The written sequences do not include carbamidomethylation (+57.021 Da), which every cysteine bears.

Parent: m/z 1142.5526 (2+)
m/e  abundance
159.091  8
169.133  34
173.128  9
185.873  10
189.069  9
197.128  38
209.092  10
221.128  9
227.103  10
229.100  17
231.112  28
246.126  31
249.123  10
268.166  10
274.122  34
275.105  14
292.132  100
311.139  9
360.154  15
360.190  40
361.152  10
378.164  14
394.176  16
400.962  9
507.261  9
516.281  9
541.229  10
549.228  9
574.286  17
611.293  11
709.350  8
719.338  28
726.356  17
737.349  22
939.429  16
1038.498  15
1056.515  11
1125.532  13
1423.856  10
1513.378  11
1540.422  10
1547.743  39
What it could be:
- FTEPVYPGIGTWNGSSVSLCL, fairly confident, 90%
PTMs: only the fixed ones | Molecular formula: C104H154N24O32S | Calculated monoisotopic mass: 2283.0882 Da | Precursor mass error: +1.1 ppm | Matched intensity: 52% | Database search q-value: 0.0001 | Taxon: Sparus aurata | Measured neutral mass: 2283.091 Da | Residues whose order the peaks leave open: F1-T2, P4-V5, P7-L19, C20-L21
Ion assignments: 292.132 y2, 1547.743 y15, 249.123 b2, 378.164 b3, 574.286 b5, 737.349 b6, 274.122 y2-H2O, 231.112 b2-H2O, 360.154 b3-H2O, 719.338 b6-H2O, 221.128 a2, 709.350 a6, 268.166 int(PGI), 360.190 int(PVY), 361.152 int(SLC), 159.091 imm W

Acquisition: Organism of origin: Sparus aurata. Sample details: material: skin mucus; treatment: hypoxia. The protease here was trypsin. Run on Q Exactive.